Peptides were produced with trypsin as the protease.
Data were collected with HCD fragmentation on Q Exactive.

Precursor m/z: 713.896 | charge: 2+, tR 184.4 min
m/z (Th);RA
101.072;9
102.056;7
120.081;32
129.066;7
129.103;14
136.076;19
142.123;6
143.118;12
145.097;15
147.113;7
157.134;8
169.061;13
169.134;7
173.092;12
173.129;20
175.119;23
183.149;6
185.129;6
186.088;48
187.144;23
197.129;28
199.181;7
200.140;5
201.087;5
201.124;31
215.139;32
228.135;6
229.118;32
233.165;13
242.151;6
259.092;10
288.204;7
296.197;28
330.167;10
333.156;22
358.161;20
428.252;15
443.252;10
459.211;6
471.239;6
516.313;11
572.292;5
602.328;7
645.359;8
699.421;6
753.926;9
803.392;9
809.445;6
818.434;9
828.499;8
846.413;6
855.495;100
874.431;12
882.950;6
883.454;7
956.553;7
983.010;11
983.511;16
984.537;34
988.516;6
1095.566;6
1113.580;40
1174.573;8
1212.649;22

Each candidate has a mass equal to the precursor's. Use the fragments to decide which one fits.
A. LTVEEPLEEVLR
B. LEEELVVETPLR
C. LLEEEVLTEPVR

A = LTVEEPLEEVLR. Matched b and y ion counts: 12 for A, 2 for B and 1 for C.

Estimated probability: 0.99
Ion assignments: y1 at 175.119 | y2 at 288.204 | y4 at 516.313 | y5 at 645.359 | y7 at 855.495 | y7 2+ at 428.252 | y8 at 984.537 | y9 at 1113.580 | y10 at 1212.649 | b2 at 215.139 | b4 at 443.252 | b5 at 572.292 | y9-H2O at 1095.566 | b2-H2O at 197.129 | b3-H2O at 296.197 | a2 at 187.144 | internal TV-CO at 173.129 | internal TV at 201.124 | internal VE at 229.118 | internal EE at 259.092 | internal TVE at 330.167 | internal VEE at 358.161 | internal TVEE at 459.211 | E immonium at 102.056